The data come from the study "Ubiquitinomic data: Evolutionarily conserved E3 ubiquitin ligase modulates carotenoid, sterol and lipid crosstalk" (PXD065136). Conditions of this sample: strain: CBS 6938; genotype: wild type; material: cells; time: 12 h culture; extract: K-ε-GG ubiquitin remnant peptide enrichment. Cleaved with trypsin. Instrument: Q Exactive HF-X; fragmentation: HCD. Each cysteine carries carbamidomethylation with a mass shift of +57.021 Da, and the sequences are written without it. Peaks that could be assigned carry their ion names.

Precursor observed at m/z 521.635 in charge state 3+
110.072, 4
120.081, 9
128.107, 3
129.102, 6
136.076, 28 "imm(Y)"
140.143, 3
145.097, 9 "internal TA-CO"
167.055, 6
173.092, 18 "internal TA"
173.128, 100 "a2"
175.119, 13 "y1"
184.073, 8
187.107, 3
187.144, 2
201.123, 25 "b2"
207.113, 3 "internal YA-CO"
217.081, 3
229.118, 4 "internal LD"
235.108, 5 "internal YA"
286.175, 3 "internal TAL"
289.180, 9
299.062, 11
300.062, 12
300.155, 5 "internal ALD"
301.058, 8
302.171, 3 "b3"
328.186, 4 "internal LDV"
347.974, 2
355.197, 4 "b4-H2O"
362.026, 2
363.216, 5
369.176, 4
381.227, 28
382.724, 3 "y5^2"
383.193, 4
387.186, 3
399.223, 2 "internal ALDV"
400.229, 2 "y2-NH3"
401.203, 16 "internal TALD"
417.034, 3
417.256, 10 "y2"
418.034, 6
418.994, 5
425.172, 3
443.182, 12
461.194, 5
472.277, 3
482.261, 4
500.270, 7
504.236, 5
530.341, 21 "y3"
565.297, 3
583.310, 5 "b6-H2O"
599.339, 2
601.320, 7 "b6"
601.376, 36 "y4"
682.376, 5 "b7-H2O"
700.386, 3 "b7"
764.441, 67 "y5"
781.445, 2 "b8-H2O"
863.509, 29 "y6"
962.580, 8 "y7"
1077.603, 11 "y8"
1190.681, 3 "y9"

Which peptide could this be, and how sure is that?
TVTALDVVYALK(gg)R, probability 0.99

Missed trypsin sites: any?
Missed sites: 0.

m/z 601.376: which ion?
Ion y4 is the peak at m/z 601.376: the last 4 residues (ALKR), charge 1+.